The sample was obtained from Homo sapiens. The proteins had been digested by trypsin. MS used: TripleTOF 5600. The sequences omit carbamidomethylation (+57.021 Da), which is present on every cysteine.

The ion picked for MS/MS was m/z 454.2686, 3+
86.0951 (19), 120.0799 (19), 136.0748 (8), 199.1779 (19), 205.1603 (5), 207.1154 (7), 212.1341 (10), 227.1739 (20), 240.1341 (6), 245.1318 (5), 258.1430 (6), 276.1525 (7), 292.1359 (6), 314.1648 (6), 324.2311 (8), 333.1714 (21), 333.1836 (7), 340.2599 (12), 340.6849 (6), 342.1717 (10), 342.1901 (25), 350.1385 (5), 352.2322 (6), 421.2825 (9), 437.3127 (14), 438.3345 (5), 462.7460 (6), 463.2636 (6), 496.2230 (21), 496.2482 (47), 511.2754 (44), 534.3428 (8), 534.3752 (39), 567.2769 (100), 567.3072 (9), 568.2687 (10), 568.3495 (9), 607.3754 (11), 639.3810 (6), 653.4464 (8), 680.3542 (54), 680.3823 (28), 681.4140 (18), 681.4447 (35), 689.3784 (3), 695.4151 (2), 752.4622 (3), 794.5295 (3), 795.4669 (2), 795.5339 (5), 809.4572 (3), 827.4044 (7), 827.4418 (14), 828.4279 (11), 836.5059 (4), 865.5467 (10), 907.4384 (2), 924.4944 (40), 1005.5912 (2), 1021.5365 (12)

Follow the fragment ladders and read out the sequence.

Precursor m/z = 454.2686, charge = 3+, neutral mass = 1359.784 Da.

From the C-terminus, the y series, with water plus one proton (19.018) as its origin:
y2 276.1525: +257.1347 = a gap consistent with A + W, or E + K, or R + T
y3 333.1714: +57.0189 = G
y4 496.2482: +163.0768 = Y
y5 567.2769: +71.0287 = A
y6 680.3542: +113.0773 = L/I
y7 827.4418: +147.0876 = F
y8 924.4944: +97.0526 = P
y9 1021.5365: +97.0421 = P
MH+ minus the last y ion: 339.25 = a gap, not read here

From a start of one proton (1.007), the b ions read from the N-terminal end:
b2 227.1739: +226.1666 = maybe L/I + L/I
b3 340.2599: +113.0860 = L/I
b4 437.3127: +97.0528 = P
b5 534.3752: +97.0625 = P
b6 681.4447: +147.0695 = F
b7 794.5295: +113.0848 = L/I
b8 865.5467: +71.0172 = A

Combined: [226.1666 Da]LPPFLAYG[257.1347 Da]. These steps give only the mass of each gap. Read L as L or I.

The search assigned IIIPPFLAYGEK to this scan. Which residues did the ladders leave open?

- II: calculated 226.168, observed 226.1666
- EK: calculated 257.138, observed 257.1347
Total: 1359.780 Da calculated, 1359.784 Da from the precursor.

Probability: 99%
Assigned peaks:
86.0951 imm L/I
120.0799 imm F
136.0748 imm Y
199.1779 a2
227.1739 b2
258.1430 y2-H2O
276.1525 y2
324.2311 int IIP
333.1714 y3
340.2599 b3
340.6849 y6 2+
421.2825 int IIPP
437.3127 b4
462.7460 y8 2+
496.2482 y4
511.2754 y9 2+
534.3752 b5
567.2769 y5
680.3542 y6
681.4447 b6
794.5295 b7
827.4418 y7
865.5467 b8
907.4384 y8-NH3
924.4944 y8
1021.5365 y9